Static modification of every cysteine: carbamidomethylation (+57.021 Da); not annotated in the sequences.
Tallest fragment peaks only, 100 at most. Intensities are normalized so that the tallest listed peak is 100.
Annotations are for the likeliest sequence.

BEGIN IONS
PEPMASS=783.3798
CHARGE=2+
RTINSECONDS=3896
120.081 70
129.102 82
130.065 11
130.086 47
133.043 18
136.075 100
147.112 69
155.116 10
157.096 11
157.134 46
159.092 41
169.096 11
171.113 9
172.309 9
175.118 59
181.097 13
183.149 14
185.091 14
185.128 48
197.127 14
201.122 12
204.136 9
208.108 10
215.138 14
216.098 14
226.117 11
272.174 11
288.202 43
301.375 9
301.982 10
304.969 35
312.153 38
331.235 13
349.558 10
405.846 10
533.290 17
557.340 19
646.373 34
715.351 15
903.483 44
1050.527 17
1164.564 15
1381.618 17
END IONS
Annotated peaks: imm(F) (120.081) | y1-H2O (129.102) | y1-NH3 (130.086) | imm(C(cam)) (133.043) | y1 (147.112) | a2 (157.134) | b2 (185.128) | y3 (331.235) | y5 (533.290) | y6 (646.373) | y8 (903.483) | y9 (1050.527) | y12 (1381.618)
Leading candidate: IAGCNFEQLSN(deam)AIK
Confidence in the match: secure
Next best: nothing close
Calculated mass: 1564.7555 Da
Precursor mass error: -6.7 ppm
Explained intensity: 46%
Bonds covered: 7 of 13
Order not fixed by the main ion series: I1-A2, G3-N5, E7-Q8, S10-N11, A12-I13

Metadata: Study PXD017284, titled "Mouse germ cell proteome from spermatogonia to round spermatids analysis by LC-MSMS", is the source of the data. The sample derives from Mus musculus. The protein sample was treated with trypsin for digestion. Instrument: Q Exactive HF; fragmentation: HCD.